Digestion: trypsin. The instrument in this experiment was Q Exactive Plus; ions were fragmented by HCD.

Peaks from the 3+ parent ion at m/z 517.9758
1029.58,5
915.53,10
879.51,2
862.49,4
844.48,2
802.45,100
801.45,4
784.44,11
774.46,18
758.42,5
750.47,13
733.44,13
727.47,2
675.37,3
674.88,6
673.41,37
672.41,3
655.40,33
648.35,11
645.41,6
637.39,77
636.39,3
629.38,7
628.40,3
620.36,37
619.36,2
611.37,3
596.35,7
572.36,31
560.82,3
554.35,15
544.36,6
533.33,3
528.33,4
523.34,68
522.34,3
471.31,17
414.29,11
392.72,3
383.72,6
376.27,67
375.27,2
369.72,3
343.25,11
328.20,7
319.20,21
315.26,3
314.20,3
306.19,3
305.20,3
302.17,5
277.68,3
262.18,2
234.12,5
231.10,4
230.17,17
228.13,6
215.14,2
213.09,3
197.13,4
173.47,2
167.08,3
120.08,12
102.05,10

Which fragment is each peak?
y1 +K(+229.16) 376.27; y2 +F 523.34; y2^2+ 262.18; y3 +N 637.39; y3^2+ 319.20; y4 +L 750.47; y5 +E 879.51; b1 +(+229.16)-L 343.25; b2 +A 414.29; b3 +G 471.31; b4 +T 572.36; b5 +T 673.41; b6 +E 802.45; b7 +L 915.53; b8 +N 1029.58; y3-NH3 620.36; y4-NH3 733.44; y5-NH3 862.49; b4-H2O 554.35; b5-H2O 655.40; b6-H2O 784.44; a1 315.26; a4 544.36; a5 645.41; a6 774.46; internal-TE-H2O 213.09; internal-LN 228.13; internal-TE 231.10; imm E 102.05; imm F 120.08; whole tag 230.17

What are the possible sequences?
(+229.16)-LAGTTELNFK(+229.16)
Confidence: 99%
Lower-ranked matches: n/a

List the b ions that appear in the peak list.
b1, b2, b3, b4, b5, b6, b7 and b8.

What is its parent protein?
PH domain-containing protein (CTHT_0043960, G0S8Z2, Chaetomium thermophilum), residues 445 to 454.

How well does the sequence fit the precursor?
The m/z calculates to 517.9764, so the error is -1.2 ppm.

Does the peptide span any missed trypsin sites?
Missed sites: 0.